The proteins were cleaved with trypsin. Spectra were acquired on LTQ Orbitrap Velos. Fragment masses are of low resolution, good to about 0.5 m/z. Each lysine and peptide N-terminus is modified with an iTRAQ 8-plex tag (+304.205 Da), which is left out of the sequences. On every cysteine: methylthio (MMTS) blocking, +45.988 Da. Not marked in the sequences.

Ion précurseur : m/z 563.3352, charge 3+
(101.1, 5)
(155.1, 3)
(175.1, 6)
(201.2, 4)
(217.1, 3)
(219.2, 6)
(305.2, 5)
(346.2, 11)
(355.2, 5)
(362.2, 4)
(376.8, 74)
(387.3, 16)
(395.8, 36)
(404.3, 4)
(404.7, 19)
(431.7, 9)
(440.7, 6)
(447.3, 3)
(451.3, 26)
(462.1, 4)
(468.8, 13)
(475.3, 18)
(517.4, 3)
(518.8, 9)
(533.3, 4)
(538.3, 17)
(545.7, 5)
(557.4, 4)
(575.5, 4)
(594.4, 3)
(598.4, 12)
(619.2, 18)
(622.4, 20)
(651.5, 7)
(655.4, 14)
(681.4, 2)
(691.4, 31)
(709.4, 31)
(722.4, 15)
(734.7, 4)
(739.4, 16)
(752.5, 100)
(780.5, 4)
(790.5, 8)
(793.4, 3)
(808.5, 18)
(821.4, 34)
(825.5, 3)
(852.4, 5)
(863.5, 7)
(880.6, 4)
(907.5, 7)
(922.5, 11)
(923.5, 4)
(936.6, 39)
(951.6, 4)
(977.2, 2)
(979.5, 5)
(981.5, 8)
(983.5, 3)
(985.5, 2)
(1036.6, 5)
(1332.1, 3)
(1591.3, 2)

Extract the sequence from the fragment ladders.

For precursor m/z 563.3352 and charge 3+: neutral mass 1686.984 Da.

Starting from water plus a proton (19.018), the y series reads from the C-terminus:
y1 451.3: +432.3 = K(+304.21)
y2 598.4: +147.1 = F
y3 655.4: +57.0 = G
y4 752.5: +97.1 = P
y5 880.6: +128.1 = Q
y6 979.5: +98.9 = V
MH+ minus the last y ion: 708.5 = a stretch of undetermined residues

The b ions, taken from the N-terminus, build up from a proton (1.007):
b1 362.2: +361.2 = G with the terminal +304.21
b2 475.3: +113.1 = L/I
b3 622.4: +147.1 = F
b4 709.4: +87.0 = S
b5 808.5: +99.1 = V
b6 936.6: +128.1 = Q

The matched peptide reads GLFSVQPGFK and has a calculated mass of 1686.992 Da. The steps do not tell L from I, so the letters chosen there are not shown by the ladders.

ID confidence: near certain, 99%
Explained peaks:
* 451.3 = y1
* 598.4 = y2
* 655.4 = y3
* 752.5 = y4
* 376.8 = y4^2
* 880.6 = y5
* 440.7 = y5^2
* 979.5 = y6
* 362.2 = b1
* 475.3 = b2
* 622.4 = b3
* 709.4 = b4
* 808.5 = b5
* 404.7 = b5^2
* 936.6 = b6
* 468.8 = b6^2
* 517.4 = b7^2
* 619.2 = b9^2
* 863.5 = y5-17
* 431.7 = y5-18^2
* 691.4 = b4-18
* 790.5 = b5-18
* 395.8 = b5-18^2
* 447.3 = a2
* 594.4 = a3
* 681.4 = a4
* 557.4 = p-18^3